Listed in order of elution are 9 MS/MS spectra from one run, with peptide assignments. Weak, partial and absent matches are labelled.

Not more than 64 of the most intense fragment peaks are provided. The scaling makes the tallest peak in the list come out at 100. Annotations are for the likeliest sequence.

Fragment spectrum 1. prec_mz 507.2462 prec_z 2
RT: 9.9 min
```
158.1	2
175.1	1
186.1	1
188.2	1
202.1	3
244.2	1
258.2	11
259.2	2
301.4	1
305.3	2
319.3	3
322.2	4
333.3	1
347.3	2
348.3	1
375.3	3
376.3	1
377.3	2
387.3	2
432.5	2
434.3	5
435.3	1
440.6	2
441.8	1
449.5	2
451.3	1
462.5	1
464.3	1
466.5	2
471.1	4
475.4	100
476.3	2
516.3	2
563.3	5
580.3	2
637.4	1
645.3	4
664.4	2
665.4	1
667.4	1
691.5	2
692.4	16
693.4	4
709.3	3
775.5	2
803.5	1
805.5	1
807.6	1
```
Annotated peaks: nothing assigned
Assignment: unidentified

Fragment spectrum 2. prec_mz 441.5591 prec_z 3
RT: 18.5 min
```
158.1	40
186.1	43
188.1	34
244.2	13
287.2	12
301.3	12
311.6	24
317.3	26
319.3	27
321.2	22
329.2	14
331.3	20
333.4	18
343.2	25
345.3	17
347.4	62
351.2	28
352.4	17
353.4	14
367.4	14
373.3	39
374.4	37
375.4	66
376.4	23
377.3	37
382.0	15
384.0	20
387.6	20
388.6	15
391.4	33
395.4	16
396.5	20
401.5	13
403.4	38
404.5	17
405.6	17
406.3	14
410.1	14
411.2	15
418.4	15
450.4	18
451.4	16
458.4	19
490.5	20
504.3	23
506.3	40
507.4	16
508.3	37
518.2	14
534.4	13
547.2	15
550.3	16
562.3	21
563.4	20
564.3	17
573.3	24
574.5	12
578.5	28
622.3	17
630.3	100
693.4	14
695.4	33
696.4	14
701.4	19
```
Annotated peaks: nothing assigned
Assignment: not identified

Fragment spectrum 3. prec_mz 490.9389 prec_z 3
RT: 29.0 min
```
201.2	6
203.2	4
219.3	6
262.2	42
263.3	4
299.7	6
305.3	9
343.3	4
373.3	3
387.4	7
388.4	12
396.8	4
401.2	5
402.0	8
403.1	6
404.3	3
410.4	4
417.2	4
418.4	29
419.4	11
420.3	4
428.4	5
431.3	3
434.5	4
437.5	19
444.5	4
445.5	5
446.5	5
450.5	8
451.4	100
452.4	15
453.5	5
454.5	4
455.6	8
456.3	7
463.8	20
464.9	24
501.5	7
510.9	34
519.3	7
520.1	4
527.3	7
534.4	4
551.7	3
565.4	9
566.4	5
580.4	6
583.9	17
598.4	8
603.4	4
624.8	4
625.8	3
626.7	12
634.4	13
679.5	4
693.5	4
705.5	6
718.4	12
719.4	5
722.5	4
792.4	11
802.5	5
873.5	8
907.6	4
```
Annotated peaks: 451.4 [y1+]; 679.5 [y3+]; 580.4 [b2+]; 792.4 [b4+]; 510.9 [b6++]; 873.5 [y5-H2O+]; 437.5 [y5-H2O++]; 452.4 [y1+ M+1]
Assignment: [iTRAQ8plex]-QM[Oxidation]DPLDK[iTRAQ8plex]
Confidence: 0.50
Close rivals: [iTRAQ8plex]-PM[Oxidation]NELDK[iTRAQ8plex] (confidence 0.40)

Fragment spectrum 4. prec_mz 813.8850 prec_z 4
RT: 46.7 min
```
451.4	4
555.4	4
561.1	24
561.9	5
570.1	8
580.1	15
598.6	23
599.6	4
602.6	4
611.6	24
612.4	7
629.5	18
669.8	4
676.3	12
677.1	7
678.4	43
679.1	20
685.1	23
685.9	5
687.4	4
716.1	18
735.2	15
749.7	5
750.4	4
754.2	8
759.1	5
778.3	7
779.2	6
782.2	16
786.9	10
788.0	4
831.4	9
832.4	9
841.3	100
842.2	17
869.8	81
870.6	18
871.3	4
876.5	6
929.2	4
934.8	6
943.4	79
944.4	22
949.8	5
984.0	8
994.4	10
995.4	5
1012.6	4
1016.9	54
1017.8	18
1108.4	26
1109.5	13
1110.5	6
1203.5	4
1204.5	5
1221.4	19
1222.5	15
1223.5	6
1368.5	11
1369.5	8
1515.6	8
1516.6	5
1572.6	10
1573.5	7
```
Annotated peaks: nothing assigned
Assignment: unidentified

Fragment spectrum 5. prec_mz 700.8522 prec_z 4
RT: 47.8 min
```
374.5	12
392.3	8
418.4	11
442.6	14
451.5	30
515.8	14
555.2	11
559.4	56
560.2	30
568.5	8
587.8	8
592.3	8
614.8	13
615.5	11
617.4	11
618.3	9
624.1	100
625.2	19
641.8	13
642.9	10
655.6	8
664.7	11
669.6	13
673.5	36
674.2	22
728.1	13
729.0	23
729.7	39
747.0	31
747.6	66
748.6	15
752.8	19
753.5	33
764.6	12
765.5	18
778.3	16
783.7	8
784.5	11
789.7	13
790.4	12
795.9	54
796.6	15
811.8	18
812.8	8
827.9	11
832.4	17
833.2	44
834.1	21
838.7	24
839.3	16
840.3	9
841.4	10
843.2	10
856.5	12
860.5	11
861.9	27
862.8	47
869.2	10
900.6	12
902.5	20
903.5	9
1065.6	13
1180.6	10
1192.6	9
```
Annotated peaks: nothing assigned
Assignment: unknown

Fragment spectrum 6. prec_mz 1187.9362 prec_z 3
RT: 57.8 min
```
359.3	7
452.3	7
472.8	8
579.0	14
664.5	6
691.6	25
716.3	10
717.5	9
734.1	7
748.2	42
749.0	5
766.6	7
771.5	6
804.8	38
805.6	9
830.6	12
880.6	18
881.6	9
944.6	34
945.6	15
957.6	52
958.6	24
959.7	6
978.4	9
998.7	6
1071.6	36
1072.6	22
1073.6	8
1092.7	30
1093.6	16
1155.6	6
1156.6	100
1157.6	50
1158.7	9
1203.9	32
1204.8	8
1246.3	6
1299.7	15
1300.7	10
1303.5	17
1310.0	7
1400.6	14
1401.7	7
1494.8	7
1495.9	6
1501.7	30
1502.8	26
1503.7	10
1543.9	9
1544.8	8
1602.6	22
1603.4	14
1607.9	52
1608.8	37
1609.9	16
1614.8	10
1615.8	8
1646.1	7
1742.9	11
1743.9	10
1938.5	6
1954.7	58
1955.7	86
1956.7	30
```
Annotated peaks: 359.3 [y3+]; 957.6 [y8+]; 1071.6 [y9+]; 1299.7 [y11+]; 1400.6 [y12+]; 1501.7 [y13+]; 1614.8 [y14+]; 1742.9 [y15+]; 978.4 [y17++]; 1203.9 [y21++]; 1310.0 [y23++]; 452.3 [b1+]; 717.5 [b3+]; 830.6 [b4+]; 944.6 [b5+]; 472.8 [b5++]; 1156.6 [b7+]; 579.0 [b7++]; 691.6 [b9++]; 1494.8 [b10+]; 748.2 [b10++]; 1607.9 [b11+]; 804.8 [b11++]; 1246.3 [b19++]; 1303.5 [b20++]; 1602.6 [b25++]; 1646.1 [b26++]; 1543.9 [b24-H2O++]; 945.6 [b5+ M+1]; 958.6 [y8+ M+1]; 1072.6 [y9+ M+1]; 1157.6 [b7+ M+1]; 1300.7 [y11+ M+1]; 1401.7 [y12+ M+1]; 1495.9 [b10+ M+1]; 1502.8 [y13+ M+1]; 1608.8 [b11+ M+1]; 1615.8 [y14+ M+1]; 1743.9 [y15+ M+1]
Assignment: [iTRAQ8plex]-M[Oxidation]QHLNPDPQLIPDQITTDINPEC[Carbamidomethyl]LVSPR
Confidence: 0.99
Modifications: an iTRAQ 8-plex tag on the N-terminus, oxidation on M1 and carbamidomethylation on C23 | Calculated monoisotopic mass: 3560.7910 Da | Intensity explained: 68% | Bond coverage: 17 of 27 | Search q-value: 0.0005

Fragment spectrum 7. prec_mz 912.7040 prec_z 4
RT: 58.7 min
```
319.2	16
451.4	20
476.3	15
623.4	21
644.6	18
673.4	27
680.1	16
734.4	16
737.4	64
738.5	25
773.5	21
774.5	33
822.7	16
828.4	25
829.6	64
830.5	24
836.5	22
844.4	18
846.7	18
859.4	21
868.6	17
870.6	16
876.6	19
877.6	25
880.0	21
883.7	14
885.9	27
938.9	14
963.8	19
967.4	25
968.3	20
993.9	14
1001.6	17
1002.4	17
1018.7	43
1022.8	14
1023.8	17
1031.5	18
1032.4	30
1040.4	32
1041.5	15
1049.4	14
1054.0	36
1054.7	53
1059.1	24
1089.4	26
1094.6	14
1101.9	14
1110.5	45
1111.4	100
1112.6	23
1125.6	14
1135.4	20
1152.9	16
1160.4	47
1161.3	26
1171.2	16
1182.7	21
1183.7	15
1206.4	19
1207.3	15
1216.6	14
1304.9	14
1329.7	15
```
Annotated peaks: nothing assigned
Assignment: no reliable match

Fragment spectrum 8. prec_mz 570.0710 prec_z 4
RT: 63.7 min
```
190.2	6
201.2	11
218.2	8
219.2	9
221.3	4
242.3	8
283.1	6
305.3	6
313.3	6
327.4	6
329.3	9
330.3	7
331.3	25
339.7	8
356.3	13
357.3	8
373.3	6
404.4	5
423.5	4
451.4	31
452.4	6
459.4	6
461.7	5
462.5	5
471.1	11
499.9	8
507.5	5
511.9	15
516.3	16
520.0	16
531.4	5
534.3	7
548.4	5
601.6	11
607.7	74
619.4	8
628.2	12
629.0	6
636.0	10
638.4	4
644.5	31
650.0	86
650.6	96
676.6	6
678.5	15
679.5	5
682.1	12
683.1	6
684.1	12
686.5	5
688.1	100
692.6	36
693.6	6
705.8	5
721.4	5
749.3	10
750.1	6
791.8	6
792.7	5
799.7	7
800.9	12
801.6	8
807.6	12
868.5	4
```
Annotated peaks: 451.4 [y1+]; 678.5 [y3+]; 807.6 [y4+]; 684.1 [y8++]; 548.4 [b2+]; 607.7 [b7++]; 531.4 [b2-NH3+]; 800.9 [b10++ or y10++]; 452.4 [y1+ M+1]; 679.5 [y3+ M+1]
Assignment: [iTRAQ8plex]-RSESFRFQQENLK[iTRAQ8plex]
Confidence: 0.55

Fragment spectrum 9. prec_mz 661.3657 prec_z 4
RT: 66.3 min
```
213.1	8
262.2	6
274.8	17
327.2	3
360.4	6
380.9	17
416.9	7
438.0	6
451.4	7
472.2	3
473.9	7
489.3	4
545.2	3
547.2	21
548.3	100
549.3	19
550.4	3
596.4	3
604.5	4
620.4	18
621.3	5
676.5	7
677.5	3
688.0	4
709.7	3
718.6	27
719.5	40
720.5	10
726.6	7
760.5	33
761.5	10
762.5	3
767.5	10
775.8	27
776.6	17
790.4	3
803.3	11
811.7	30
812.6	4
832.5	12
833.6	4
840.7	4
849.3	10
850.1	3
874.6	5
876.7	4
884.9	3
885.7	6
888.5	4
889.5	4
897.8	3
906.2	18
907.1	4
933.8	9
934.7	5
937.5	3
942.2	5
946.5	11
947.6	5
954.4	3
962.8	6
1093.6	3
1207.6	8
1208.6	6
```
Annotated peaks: 451.4 [y1+]; 548.3 [y2+]; 274.8 [y2++]; 760.5 [y4+]; 380.9 [y4++]; 874.6 [y5+]; 596.4 [y8++]; 718.6 [y10++]; 849.3 [y12++]; 906.2 [y13++]; 620.4 [b3+]; 719.5 [b4+]; 832.5 [b5+]; 946.5 [b6+]; 1093.6 [b7+]; 1207.6 [b8+]; 811.7 [b12++]; 489.3 [b2-H2O+]; 775.8 [y11++ or b11++]; 549.3 [y2+ M+1]; 621.3 [b3+ M+1]; 720.5 [b4+ M+1]; 761.5 [y4+ M+1]; 833.6 [b5+ M+1]; 947.6 [b6+ M+1]; 1208.6 [b8+ M+1]
Assignment: [iTRAQ8plex]-DSIVLNFNPFVAFNPDPK[iTRAQ8plex]
Confidence: 0.99
Modifications: an iTRAQ 8-plex tag on the N-terminus and an iTRAQ 8-plex tag on K18 | Calculated monoisotopic mass: 2641.4365 Da | Intensity explained: 68% | Bond coverage: 12 of 17 | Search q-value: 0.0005

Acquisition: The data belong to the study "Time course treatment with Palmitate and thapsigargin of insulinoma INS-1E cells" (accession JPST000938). The sample was obtained from Rattus rattus. Sample conditions: material: INS-1E insulinoma cells; strain: INS-1E. Cleavage enzyme: trypsin. The instrument was LTQ Orbitrap Velos, and the fragmentation method was CID. Fragments were measured at unit resolution, so match them within 0.5 m/z.